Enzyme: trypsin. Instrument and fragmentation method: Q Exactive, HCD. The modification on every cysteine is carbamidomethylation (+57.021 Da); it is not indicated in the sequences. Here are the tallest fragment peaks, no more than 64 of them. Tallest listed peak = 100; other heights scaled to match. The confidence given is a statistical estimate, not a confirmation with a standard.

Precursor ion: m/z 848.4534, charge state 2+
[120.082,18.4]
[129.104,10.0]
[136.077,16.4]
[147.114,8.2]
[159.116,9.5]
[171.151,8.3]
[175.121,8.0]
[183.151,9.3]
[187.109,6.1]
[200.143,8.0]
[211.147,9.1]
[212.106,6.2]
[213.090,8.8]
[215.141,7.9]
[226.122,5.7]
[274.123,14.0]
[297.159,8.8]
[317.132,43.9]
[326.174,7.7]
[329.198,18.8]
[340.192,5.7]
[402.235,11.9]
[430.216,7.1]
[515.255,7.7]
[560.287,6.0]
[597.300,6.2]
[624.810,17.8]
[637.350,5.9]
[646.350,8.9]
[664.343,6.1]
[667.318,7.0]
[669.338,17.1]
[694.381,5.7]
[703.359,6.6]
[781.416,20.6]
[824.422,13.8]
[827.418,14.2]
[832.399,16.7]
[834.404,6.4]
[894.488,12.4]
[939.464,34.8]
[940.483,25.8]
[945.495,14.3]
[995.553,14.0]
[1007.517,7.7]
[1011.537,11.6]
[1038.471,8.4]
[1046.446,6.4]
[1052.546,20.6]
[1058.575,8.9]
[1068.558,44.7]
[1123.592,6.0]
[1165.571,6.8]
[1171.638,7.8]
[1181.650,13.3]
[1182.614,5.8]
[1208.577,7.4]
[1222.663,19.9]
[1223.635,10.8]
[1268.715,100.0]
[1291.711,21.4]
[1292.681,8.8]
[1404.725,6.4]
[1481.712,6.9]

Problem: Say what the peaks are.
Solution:
175.12: y1
664.34: y5
827.42: y6
940.48: y7
1011.54: y8
1068.56: y9
1181.65: y10
1481.71: y13
215.14: b2
515.26: b5
1291.71: y11-H2O
1292.68: y11-NH3
646.35: y11-H2O²⁺
120.08: imm(F)
136.08: imm(Y)

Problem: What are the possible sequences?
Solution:
#1 ITGDQLGALYQDFVR (very strong, 99%)

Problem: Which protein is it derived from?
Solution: Gamma-enolase (ENO2, P09104), residues 271 to 285.